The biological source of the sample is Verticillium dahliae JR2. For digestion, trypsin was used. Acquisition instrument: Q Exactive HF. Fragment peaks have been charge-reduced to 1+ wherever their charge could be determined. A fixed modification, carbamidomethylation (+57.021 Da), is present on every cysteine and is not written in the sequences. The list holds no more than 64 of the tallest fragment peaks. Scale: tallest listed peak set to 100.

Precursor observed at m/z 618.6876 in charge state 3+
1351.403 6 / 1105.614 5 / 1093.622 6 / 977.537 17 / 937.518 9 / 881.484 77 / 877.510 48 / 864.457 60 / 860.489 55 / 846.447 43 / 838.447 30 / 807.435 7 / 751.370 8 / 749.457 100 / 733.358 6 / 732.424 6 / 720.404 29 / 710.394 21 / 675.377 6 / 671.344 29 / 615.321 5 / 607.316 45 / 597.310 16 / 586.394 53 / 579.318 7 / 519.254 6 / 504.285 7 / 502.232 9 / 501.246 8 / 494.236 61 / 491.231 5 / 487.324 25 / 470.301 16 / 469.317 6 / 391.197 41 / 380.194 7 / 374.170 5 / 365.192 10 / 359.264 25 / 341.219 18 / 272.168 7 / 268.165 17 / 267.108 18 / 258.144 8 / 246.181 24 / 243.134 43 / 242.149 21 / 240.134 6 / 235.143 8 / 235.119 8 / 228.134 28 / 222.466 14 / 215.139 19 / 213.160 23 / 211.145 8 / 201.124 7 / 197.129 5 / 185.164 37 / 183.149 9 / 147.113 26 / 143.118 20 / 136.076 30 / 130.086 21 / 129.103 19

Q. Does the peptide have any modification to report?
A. No, there is none to report.

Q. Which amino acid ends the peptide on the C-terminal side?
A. Lysine, i.e. K.

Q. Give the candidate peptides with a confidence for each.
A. VQHEILSGLQYVQIVK
Chance of being right: 99%

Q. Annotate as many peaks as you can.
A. 129.103 y1-H2O, 130.086 y1-NH3, 136.076 Y immonium, 147.113 y1, 185.164 IV-CO internal, 201.124 LS internal, 213.160 IV internal, 215.139 EI-CO internal, 228.134 b2, 240.134 LSG-H2O internal, 242.149 LQ internal, 243.134 EI internal, 246.181 y2, 258.144 LSG internal, 267.108 HE internal, 341.219 VQI internal, 359.264 y3, 365.192 b3, 380.194 HEI internal, 391.197 QYV internal, 469.317 y4-H2O, 470.301 y4-NH3, 487.324 y4, 494.236 b4, 504.285 LQYV internal, 519.254 QYVQ internal, 586.394 y5, 607.316 b5, 720.404 b6, 732.424 y6-NH3, 749.457 y6, 807.435 b7, 846.447 b8-H2O, 860.489 y7-NH3, 864.457 b8, 877.510 y7, 977.537 b9, 1105.614 b10

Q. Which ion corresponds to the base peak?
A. The ion at m/z 749.457 is y6, corresponding to the last 6 residues (YVQIVK), charge 1+.

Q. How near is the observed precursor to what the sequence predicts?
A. Using the theoretical m/z of 618.6876, one obtains an error of -0.1 ppm.